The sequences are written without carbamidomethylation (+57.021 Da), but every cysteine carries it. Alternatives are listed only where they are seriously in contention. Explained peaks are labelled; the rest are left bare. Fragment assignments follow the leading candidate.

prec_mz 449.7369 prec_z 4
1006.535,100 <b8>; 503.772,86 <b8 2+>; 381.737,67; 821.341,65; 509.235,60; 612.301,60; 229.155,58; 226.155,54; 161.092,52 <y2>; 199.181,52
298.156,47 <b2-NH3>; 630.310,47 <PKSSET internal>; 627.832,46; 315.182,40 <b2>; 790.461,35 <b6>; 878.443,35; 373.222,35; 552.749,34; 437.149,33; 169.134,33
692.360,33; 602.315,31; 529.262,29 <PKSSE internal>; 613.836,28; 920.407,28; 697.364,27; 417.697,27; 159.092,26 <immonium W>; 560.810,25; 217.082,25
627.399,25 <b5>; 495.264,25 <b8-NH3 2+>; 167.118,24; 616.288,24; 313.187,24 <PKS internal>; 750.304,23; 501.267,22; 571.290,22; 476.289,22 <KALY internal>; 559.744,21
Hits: {"KWKALYTDPKSSETAA": 0.90}
Formula: C81H126N20O26 | Calculated monoisotopic mass: 1794.9152 Da | Precursor error: +1.8 ppm | From protein: Retinoid-inducible serine carboxypeptidase (Scpep1, Q920A5)

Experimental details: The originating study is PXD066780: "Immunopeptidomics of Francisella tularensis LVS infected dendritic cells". No protease was used to prepare these peptides. Instrument used: Q Exactive.